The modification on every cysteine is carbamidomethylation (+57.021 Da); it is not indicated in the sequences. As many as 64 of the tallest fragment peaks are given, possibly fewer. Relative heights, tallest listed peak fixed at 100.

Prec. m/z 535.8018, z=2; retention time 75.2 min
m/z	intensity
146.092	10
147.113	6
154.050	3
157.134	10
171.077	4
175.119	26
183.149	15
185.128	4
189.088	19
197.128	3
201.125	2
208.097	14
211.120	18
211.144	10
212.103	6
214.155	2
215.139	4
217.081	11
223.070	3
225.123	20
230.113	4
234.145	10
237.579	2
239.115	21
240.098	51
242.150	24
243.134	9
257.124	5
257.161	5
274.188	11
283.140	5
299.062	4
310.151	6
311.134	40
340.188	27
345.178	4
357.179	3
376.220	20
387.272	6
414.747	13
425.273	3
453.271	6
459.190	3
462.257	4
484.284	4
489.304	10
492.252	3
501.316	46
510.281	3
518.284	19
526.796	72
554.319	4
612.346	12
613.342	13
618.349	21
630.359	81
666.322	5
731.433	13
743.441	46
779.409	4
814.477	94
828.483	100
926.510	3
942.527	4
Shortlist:
1. QQALENLVR 99%
PTMs: none | Molecular formula: C45H79N15O15 | Theoretical neutral mass: 1069.5880 Da | Intensity explained: 57% | Bonds covered: 8 of 8 | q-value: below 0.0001 | Measured neutral mass: 1069.589 Da | Residues the ladder does not order: none
Peak annotations: {"internal-AL-CO": 157.134, "y1": 175.119, "internal-AL": 185.128, "internal-LE-CO": 215.139, "internal-LE-H2O": 225.123, "b2-H2O": 239.115, "b2-NH3": 240.098, "internal-LE": 243.134, "b2": 257.124, "y2-NH3": 257.161, "y2": 274.188, "b3-H2O": 310.151, "b3-NH3": 311.134, "internal-LEN": 357.179, "y3": 387.272, "y4-NH3": 484.284, "y4": 501.316, "parent-H2O++": 526.796, "y5-H2O": 612.346, "y5": 630.359, "b6-H2O": 666.322, "y6": 743.441, "b7-H2O": 779.409, "y7": 814.477, "y8": 942.527}

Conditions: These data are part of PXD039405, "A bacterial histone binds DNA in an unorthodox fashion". The sample: organism: Bdellovibrio bacteriovorus; material: cells; extract: whole cell extract; method: Q Exactive, HCD, 120 min gradient. Digestion of the proteins employed trypsin. Precursor fragmentation: HCD.